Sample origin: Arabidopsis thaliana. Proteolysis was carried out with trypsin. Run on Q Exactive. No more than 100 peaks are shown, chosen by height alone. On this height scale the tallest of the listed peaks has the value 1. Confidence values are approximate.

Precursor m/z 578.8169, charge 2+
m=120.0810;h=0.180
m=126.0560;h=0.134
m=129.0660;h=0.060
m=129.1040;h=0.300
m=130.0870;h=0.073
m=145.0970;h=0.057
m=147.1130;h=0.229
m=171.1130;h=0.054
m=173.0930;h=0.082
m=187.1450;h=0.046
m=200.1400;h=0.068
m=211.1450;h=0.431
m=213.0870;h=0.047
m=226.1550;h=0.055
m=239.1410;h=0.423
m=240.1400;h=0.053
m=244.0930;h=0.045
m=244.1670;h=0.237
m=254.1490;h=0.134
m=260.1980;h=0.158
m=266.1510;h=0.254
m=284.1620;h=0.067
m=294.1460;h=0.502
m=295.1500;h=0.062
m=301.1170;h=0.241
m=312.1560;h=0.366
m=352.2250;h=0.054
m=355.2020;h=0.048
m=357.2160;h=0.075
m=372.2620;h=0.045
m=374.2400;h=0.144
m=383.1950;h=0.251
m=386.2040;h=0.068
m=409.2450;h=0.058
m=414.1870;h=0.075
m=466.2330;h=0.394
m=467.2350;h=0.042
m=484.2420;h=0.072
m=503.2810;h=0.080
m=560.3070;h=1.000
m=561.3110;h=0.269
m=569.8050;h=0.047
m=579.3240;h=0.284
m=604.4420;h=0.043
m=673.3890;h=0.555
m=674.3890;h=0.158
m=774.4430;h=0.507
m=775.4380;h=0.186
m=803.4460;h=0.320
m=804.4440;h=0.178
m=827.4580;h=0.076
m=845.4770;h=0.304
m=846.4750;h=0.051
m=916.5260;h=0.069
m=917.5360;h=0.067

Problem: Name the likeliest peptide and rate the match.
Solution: (pyro)-QTVATLGENIK (very strong)

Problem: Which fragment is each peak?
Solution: y1-H2O at 129.10; y1-NH3 at 130.09; int. AT-CO at 145.10; y1 at 147.11; int. VA at 171.11; int. AT at 173.09; b2 at 213.09; int. EN at 244.09; y2 at 260.20; a3 at 284.16; b3-H2O at 294.15; b3-H2O M+1 at 295.15; int. GEN at 301.12; b3 at 312.16; y3-NH3 at 357.22; y3 at 374.24; b4 at 383.20; b5-H2O at 466.23; b5-H2O M+1 at 467.24; b5 at 484.24; y4 at 503.28; y5 at 560.31; y5 M+1 at 561.31; parent-H2O 2+ at 569.81; y6 at 673.39; y6 M+1 at 674.39; y7 at 774.44; y8-H2O at 827.46; y8 at 845.48; y8 M+1 at 846.48

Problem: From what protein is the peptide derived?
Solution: Polyprotein of EF-Ts, chloroplastic (PETs, Q9SZD6), residues 930 to 940; number of other genes with the same peptide: 1.

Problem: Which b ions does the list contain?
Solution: b2, b3, b4 and b5.

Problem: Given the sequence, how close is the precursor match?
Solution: The computed m/z is 578.8141; the error is therefore +4.9 ppm.